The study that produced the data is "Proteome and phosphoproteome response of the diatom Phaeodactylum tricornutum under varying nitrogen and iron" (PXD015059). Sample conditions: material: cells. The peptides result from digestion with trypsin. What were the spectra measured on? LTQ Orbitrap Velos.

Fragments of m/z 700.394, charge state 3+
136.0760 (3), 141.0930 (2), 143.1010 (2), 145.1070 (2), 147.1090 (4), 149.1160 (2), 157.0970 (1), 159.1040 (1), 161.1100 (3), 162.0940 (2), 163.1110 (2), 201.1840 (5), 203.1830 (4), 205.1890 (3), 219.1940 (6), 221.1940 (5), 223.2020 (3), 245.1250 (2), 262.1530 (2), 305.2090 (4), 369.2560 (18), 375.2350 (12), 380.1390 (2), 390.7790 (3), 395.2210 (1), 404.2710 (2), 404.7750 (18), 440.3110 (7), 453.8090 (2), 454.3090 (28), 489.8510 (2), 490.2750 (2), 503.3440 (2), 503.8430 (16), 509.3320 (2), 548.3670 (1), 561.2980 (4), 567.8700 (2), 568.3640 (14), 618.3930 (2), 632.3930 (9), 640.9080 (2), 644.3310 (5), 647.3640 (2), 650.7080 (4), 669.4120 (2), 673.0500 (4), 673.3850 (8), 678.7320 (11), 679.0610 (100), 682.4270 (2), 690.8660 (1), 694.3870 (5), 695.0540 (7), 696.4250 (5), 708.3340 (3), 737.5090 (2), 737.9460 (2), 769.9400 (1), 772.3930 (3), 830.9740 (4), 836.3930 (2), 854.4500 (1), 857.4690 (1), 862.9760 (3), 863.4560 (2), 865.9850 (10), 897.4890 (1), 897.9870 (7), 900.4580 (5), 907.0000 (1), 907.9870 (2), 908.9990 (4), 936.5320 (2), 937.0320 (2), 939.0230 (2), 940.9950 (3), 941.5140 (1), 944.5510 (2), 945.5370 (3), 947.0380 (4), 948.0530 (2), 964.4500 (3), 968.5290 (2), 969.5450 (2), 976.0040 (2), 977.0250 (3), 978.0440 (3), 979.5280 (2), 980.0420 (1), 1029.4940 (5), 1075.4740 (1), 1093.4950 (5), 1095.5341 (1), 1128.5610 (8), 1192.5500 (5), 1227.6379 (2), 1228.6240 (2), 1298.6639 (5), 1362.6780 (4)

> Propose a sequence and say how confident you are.
(+304.21)-K(+304.21)AVVEQQM(+15.99)ADLSR
Posterior probability: 99%
Other possibilities: none in contention

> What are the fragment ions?
245.1250 y2-17, 262.1530 y2, 305.2090 whole tag, 369.2560 b1^2, 375.2350 y3, 404.7750 b2^2, 454.3090 b3^2, 503.8430 b4^2, 561.2980 y5, 568.3640 b5^2, 632.3930 b6^2, 644.3310 y6-64, 679.0610 prec-64^3, 694.3870 prec-18^3, 696.4250 b7^2, 708.3340 y6, 737.5090 b1, 769.9400 b8^2, 772.3930 y7-64, 836.3930 y7, 854.4500 b10-17^2, 862.9760 b10^2, 964.4500 y8, 1029.4940 y9-64, 1075.4740 y9-18, 1093.4950 y9, 1128.5610 y10-64, 1192.5500 y10, 1298.6639 y12-64, 1362.6780 y12

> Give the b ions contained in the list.
b1, b2, b3, b4, b5, b6, b7, b8 and b10.

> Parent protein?
S1 motif domain-containing protein (PHATRDRAFT_10847, B7FU58), residues 176 to 188.

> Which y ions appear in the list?
y2, y3, y5, y6, y7, y8, y9, y10 and y12.

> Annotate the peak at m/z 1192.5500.
m/z 1192.5500 is y10: the last 10 residues (VEQQMADLSR), charge 1+.